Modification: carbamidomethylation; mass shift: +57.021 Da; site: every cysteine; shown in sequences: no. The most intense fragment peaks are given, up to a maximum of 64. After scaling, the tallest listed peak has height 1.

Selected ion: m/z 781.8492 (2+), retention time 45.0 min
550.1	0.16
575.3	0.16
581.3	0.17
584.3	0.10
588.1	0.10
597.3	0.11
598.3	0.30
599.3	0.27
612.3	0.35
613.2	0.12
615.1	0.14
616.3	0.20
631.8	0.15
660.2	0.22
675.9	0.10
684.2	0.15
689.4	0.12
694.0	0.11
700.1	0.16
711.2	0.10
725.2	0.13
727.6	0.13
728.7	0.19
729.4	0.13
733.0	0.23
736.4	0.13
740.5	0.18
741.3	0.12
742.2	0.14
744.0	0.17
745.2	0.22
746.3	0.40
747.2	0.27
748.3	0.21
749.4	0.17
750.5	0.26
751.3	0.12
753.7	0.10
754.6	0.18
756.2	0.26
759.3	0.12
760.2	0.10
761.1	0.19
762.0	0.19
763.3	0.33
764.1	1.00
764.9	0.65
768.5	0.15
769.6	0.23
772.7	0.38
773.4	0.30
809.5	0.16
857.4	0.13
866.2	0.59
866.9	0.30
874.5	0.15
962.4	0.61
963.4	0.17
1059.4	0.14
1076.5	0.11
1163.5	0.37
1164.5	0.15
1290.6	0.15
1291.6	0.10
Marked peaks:
* 550.1 = y4
* 584.3 = b6-NH3
* 631.8 = y11^2+
* 750.5 = y6
* 751.3 = y6 iso1
* 772.7 = precursor-H2O^2+
* 962.4 = y8
* 963.4 = y8 iso1
* 1076.5 = y9
* 1163.5 = y10
* 1164.5 = y10 iso1
Peptide: GWGVSNPDSIDQCK
How sure: 99%
Could also be: none
Chemical formula: C65H99N19O24S; Precursor mass error: +0.5 ppm; Intensity explained: 19%; Bonds covered: 6 of 13; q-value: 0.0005

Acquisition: Proteins were cut into peptides with trypsin. The method of fragmentation was CID. Fragments were measured at unit resolution, so match them within 0.5 m/z.